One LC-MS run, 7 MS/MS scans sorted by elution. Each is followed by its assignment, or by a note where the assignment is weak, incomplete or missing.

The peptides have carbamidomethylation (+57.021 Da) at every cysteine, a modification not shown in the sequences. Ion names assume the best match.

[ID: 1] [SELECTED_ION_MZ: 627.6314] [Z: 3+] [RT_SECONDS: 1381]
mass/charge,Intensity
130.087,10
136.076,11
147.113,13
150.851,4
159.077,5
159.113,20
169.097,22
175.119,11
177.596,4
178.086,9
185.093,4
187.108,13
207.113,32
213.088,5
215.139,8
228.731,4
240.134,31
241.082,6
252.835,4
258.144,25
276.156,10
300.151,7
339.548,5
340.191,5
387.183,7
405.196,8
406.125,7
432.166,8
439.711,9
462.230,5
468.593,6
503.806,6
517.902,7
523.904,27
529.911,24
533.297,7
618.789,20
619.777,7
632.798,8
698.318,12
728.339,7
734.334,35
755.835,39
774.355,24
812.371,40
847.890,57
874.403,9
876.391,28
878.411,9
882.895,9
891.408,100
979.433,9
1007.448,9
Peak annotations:
147.113  y1
276.156  y2
405.196  y3
533.297  y4
878.411  y7
439.711  y7(2+)
1007.448  y8
632.798  y10(2+)
698.318  y11(2+)
755.835  y12(2+)
812.371  y13(2+)
847.890  y14(2+)
891.408  y15(2+)
187.108  b2
258.144  b3
130.087  y1-NH3
387.183  y3-H2O
774.355  y6-NH3
882.895  y15-NH3(2+)
169.097  b2-H2O
240.134  b3-H2O
728.339  b7-H2O
159.113  a2
159.077  internal SA
Match: VSALDMEKESEEKEEK, 0.99
Modified residues: none | Precursor mass error: +0.1 ppm | Residues whose order the peaks leave open: E7-K8, S10-E12

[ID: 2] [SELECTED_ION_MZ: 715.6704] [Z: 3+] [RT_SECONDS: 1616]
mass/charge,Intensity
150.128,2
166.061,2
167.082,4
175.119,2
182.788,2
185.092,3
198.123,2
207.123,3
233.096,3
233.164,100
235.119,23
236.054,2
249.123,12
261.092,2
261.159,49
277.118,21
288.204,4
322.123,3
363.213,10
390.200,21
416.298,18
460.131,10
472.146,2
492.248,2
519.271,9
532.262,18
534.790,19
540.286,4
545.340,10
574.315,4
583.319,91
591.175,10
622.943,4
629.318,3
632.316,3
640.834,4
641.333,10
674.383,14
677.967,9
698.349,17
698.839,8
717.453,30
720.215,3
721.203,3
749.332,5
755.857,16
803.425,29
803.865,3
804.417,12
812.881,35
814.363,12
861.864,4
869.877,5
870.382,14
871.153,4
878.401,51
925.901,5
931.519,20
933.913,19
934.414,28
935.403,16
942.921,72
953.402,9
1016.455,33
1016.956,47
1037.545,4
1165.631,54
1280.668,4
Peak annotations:
416.298  y3
545.340  y4
674.383  y5
803.425  y6
931.519  y7
534.790  y8(2+)
1165.631  y9
583.319  y9(2+)
1280.668  y10
640.834  y10(2+)
698.349  y11(2+)
755.857  y12(2+)
812.881  y13(2+)
878.401  y14(2+)
942.921  y15(2+)
1016.455  y16(2+)
261.159  b2
390.200  b3
574.315  y9-H2O(2+)
632.316  y10-NH3(2+)
933.913  y15-H2O(2+)
934.414  y15-NH3(2+)
233.164  a2
207.123  internal PH-CO
233.096  internal EM-CO
235.119  internal PH
249.123  internal FE-CO
261.092  internal EM
277.118  internal FE
363.213  internal PHK
460.131  internal NDDD
1016.956  y16(2+) isotope
Match: IFEMNDDDPHKEEEIRK, 0.99
Modified residues: none | Precursor mass error: +2.3 ppm | Residues whose order the peaks leave open: I15-K17

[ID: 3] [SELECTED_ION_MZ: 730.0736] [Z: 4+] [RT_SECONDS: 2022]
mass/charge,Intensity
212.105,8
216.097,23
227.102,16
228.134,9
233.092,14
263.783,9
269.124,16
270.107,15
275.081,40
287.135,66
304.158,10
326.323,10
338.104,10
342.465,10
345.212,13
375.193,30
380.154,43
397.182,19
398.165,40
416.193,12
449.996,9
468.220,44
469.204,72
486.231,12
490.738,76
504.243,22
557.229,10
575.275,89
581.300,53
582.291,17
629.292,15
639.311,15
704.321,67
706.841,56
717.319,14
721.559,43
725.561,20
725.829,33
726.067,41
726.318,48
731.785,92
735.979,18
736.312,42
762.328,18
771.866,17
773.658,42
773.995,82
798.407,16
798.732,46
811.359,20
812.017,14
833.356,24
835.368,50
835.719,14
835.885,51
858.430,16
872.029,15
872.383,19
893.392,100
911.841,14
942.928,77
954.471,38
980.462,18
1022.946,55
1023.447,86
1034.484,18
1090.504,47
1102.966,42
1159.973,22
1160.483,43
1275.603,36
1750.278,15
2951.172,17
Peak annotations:
304.158  y2
375.193  y3
504.243  y4
575.275  y5
704.321  y6
833.356  y7
1090.504  y10
1275.603  y12
706.841  y13(2+)
835.885  y15(2+)
893.392  y16(2+)
942.928  y17(2+)
1022.946  y18(2+)
1102.966  y19(2+)
1159.973  y20(2+)
773.658  y20(3+)
811.359  y21(3+)
287.135  b3
486.231  b5
872.029  b24(3+)
269.124  b3-H2O
270.107  b3-NH3
397.182  b4-H2O
398.165  b4-NH3
468.220  b5-H2O
469.204  b5-NH3
581.300  b6-H2O
582.291  b6-NH3
725.561  p-H2O(4+)
725.829  p-NH3(4+)
216.097  internal SQ
228.134  internal LN
275.081  internal NC
773.995  y20(3+) isotope
1023.447  y18(2+) isotope
1160.483  y20(2+) isotope
Match: QASQALNCCVDEEHGKGSLEEAEAER, 0.99
Modified residues: only the fixed ones | Precursor mass error: +1.3 ppm | Residues whose order the peaks leave open: Q1-S3, Q4-A5, G15-K16, G17-L19, E25-R26

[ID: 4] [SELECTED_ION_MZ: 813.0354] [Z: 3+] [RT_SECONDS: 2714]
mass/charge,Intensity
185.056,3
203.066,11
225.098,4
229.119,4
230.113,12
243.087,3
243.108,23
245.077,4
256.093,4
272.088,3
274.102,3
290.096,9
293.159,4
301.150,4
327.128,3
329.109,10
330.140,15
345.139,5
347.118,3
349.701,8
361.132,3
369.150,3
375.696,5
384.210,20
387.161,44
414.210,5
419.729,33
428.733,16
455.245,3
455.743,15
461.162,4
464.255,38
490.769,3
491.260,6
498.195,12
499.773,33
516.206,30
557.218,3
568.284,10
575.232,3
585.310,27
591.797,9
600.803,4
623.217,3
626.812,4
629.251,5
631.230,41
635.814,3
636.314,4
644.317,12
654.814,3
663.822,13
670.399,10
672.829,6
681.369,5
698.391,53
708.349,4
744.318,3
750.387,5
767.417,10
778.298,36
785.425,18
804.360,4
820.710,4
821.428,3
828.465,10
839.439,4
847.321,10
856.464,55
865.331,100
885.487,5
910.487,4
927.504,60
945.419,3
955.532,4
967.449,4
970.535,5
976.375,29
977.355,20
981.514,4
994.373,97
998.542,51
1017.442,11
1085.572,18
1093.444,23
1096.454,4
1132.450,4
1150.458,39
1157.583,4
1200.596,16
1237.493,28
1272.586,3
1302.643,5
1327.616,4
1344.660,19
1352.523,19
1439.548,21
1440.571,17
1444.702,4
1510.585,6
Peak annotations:
243.108  y2
330.140  y3
387.161  y4
516.206  y5
631.230  y6
778.298  y7
865.331  y8
994.373  y9
1093.444  y10
1150.458  y11
1237.493  y12
1352.523  y13
1439.548  y14
1510.585  y15
585.310  b4
293.159  b4(2+)
698.391  b5
349.701  b5(2+)
785.425  b6
856.464  b7
428.733  b7(2+)
927.504  b8
464.255  b8(2+)
998.542  b9
499.773  b9(2+)
1085.572  b10
1200.596  b11
600.803  b11(2+)
644.317  b12(2+)
1344.660  b13
672.829  b13(2+)
225.098  y2-H2O
369.150  y4-H2O
498.195  y5-H2O
847.321  y8-H2O
976.375  y9-H2O
1132.450  y11-H2O
568.284  b4-NH3
681.369  b5-NH3
767.417  b6-H2O
384.210  b6-H2O(2+)
839.439  b7-NH3
419.729  b7-H2O(2+)
455.245  b8-H2O(2+)
455.743  b8-NH3(2+)
981.514  b9-NH3
490.769  b9-H2O(2+)
491.260  b9-NH3(2+)
591.797  b11-H2O(2+)
1327.616  b13-NH3
663.822  b13-H2O(2+)
670.399  a5
828.465  a7
185.056  internal SD-H2O
203.066  internal SD
229.119  internal VE
230.113  internal SAA
245.077  internal DE
256.093  internal ASD-H2O
272.088  internal SDS-H2O
274.102  internal ASD
290.096  internal SDS
301.150  internal SAAA
345.139  internal AASD
347.118  internal SDSG
361.132  internal ASDS
Match: [+43.0058]-RQEKISAAASDSGVESFDEGSSH, 0.65 / RQEK[+43.0058]ISAAASDSGVESFDEGSSH, 0.35

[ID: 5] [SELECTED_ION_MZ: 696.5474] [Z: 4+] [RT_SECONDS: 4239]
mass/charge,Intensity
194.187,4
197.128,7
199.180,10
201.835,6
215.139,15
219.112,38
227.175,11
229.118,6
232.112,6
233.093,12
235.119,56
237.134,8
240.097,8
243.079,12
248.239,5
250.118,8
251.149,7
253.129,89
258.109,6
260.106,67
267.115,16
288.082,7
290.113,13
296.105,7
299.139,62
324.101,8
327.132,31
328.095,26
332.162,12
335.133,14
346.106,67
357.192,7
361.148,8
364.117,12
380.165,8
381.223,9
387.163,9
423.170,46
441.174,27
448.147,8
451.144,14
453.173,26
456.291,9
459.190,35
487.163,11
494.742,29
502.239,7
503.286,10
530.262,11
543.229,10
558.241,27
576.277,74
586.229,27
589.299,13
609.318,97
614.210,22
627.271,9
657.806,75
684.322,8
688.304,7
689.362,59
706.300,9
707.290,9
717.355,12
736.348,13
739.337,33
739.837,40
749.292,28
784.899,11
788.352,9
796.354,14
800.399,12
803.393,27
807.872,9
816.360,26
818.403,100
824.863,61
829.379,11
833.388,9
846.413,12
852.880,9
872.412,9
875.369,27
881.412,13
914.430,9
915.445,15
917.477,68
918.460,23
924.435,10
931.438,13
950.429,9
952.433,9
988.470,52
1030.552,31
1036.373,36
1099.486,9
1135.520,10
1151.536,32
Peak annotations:
253.129  y2
381.223  y3
609.318  y5
803.393  y7
988.470  y9
494.742  y9(2+)
1151.536  y10
576.277  y10(2+)
657.806  y11(2+)
739.337  y12(2+)
796.354  y13(2+)
824.863  y14(2+)
1099.486  y19(2+)
260.106  b2
423.170  b3
586.229  b4
749.292  b5
1036.373  b8
235.119  y2-H2O
914.430  y8-NH3
816.360  y14-NH3(2+)
232.112  a2
558.241  a4
288.082  internal DGD
335.133  internal GNY
357.192  internal PMK
380.165  internal GQGH
441.174  internal NYY
451.144  internal YDGD
487.163  internal CYY
739.837  y12(2+) isotope
Match: VCYYYDGDVGNYYYGQGHPMKPH, 0.99
Modified residues: only the fixed ones | Precursor mass error: +0.9 ppm | Residues whose order the peaks leave open: V1-C2, D6-D8, G15-Q16, G17-H18, P19-M20, P22-H23

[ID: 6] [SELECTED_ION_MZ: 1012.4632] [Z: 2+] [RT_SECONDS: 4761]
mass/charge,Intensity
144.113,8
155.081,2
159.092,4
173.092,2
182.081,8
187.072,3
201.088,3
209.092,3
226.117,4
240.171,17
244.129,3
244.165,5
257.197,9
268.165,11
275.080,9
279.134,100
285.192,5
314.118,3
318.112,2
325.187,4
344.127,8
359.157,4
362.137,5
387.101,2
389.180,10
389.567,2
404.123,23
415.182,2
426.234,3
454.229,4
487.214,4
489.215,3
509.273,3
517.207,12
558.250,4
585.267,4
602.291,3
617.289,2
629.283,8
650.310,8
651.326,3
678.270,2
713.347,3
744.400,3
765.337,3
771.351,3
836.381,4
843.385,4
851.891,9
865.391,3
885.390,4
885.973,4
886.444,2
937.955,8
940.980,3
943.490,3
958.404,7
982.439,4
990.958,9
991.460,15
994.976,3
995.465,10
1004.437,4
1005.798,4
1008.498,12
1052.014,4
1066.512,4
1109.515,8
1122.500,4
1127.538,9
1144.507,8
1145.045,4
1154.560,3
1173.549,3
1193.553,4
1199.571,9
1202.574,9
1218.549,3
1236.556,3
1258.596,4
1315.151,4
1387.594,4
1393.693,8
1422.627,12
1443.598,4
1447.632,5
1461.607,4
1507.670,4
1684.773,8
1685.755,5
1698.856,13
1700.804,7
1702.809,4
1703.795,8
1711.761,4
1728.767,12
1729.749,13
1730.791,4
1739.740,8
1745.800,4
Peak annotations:
182.081  y1
279.134  y2
650.310  y5
765.337  y6
836.381  y7
1122.500  y10
1236.556  y11
1422.627  y12
1739.740  y15
285.192  b2
602.291  b5
1745.800  b15
389.180  y3-H2O
1218.549  y11-H2O
268.165  b2-NH3
325.187  b3-NH3
454.229  b4-NH3
585.267  b5-NH3
771.351  b6-NH3
885.390  b7-NH3
1728.767  b15-NH3
144.113  a1
257.197  a2
226.117  internal TAA-H2O
244.129  internal TAA
318.112  internal GEM
359.157  internal DDK
487.214  internal DDKQ
159.092  Imm-W
Match: [+43.0058]-KLGEMWNNTAADDKQPY, 0.99
Modified residues: carbamylation on the N-terminus | Precursor mass error: +0.6 ppm | Residues whose order the peaks leave open: K1-L2, G3-M5, N8-A10, D13-Q15

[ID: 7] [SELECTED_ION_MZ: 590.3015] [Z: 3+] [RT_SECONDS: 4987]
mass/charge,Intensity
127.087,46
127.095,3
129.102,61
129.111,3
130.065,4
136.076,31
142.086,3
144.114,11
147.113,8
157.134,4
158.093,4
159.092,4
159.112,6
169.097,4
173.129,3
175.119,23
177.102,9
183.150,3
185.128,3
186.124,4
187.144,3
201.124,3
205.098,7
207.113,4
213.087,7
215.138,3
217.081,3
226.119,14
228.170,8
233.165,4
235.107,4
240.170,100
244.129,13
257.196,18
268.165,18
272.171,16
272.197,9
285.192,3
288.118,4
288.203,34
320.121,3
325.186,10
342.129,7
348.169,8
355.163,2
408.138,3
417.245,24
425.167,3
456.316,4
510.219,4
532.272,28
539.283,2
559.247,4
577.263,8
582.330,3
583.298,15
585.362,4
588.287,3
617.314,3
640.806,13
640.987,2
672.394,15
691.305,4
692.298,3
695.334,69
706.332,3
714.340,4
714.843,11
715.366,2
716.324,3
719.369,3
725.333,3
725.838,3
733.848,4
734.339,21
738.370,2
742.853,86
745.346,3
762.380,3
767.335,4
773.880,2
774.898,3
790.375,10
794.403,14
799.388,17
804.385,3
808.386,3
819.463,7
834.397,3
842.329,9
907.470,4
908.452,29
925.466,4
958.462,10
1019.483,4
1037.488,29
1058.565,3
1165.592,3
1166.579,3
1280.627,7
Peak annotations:
175.119  y1
288.203  y2
417.245  y3
532.272  y4
695.334  y5
348.169  y5(2+)
794.403  y6
908.452  y7
1037.488  y8
1165.592  y9
583.298  y9(2+)
640.806  y10(2+)
714.340  y11(2+)
742.853  y12(2+)
799.388  y13(2+)
285.192  b2
158.093  y1-NH3
1019.483  y8-H2O
733.848  y12-H2O(2+)
734.339  y12-NH3(2+)
268.165  b2-NH3
325.186  b3-NH3
958.462  b8-NH3
144.114  a1
257.196  a2
177.102  internal GF-CO
205.098  internal GF
244.129  internal DK
320.121  internal GFD
408.138  internal YDE
136.076  Imm-Y
Match: [+43.0058]-KLGFDKENVYDELR, 0.99
Modified residues: carbamylation on the N-terminus | Precursor mass error: +2.0 ppm | Residues whose order the peaks leave open: none

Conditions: Sample species: Homo sapiens. Experimental condition: strain: LoVo. Precursors were fragmented using HCD.